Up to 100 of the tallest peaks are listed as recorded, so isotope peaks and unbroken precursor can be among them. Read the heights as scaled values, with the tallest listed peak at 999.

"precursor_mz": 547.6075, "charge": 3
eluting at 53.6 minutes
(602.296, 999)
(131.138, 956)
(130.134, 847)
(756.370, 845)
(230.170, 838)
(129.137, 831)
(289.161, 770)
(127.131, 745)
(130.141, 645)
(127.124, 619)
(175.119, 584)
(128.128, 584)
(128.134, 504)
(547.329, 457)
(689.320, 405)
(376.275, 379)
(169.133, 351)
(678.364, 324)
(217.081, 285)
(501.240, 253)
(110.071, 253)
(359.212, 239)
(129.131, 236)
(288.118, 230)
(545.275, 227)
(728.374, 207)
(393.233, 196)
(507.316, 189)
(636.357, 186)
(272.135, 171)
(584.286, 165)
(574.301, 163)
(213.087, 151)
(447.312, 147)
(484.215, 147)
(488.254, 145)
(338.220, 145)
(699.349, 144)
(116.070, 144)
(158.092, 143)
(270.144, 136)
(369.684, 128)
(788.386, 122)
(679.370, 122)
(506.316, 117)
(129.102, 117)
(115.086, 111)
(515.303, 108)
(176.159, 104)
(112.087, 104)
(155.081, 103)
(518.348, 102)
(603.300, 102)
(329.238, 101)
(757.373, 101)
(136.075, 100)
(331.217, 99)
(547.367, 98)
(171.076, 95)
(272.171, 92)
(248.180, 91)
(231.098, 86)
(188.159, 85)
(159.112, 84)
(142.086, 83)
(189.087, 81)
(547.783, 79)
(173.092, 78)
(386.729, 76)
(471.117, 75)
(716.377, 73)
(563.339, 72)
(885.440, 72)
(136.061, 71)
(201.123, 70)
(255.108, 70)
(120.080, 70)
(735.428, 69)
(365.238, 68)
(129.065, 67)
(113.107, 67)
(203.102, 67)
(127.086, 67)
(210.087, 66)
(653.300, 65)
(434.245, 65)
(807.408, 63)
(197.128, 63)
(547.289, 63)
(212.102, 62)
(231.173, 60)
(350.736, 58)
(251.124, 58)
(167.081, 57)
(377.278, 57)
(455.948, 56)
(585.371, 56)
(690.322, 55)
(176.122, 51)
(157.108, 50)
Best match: (+229.16)-EEGGPGPVSTPDNR
Confidence in the match: confident
PTMs: a TMT 6/10/11-plex tag on the N-terminus; Calculated monoisotopic mass: 1639.8005 Da; Share of listed intensity explained: 69%; Bonds covered: 11 of 13; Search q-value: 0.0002; From protein: E3 ubiquitin-protein ligase BRE1B (RNF40, O75150); Taxon: Homo sapiens; Residues whose order the peaks leave open: S9-T10, P11-D12
Labelled peaks: y1+ = 175.119, y2+ = 289.161, y4+ = 501.240, y4++ = 251.124, y6+ = 689.320, y7+ = 788.386, y8+ = 885.440, b1+ = 359.212, b2+ = 488.254, b3+ = 545.275, b4+ = 602.296, b5+ = 699.349, b6+ = 756.370, y1-H2O+ = 157.108, y1-NH3+ = 158.092, y2-NH3+ = 272.135, y4-NH3+ = 484.215, b4-H2O+ = 584.286, a1+ = 331.217, a4+ = 574.301, a6+ = 728.374, int. GP-CO = 127.086, int. GP = 155.081, int. PV-CO = 169.133, int. ST-H2O = 171.076, int. ST = 189.087, int. PV = 197.128, int. GGP = 212.102, int. PD = 213.087, immonium R-NH3 = 112.087, cleaved tag = 230.170, reporter = 127.124, reporter = 127.131, reporter = 128.128, reporter = 128.134, reporter = 129.131, reporter = 129.137, reporter = 130.134, reporter = 130.141, reporter = 131.138, y1+ isotope = 176.122, cleaved tag isotope = 231.173, b4+ isotope = 603.300, y6+ isotope = 690.322, b6+ isotope = 757.373

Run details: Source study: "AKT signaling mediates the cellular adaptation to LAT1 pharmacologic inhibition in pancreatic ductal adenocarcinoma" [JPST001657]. Species of origin: Homo sapiens. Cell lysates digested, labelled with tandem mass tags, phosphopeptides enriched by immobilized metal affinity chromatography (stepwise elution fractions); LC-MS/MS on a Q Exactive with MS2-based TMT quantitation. The sample: strain: MIA PaCa-2; material: cells. Digestion enzyme: trypsin. Measured on Q Exactive.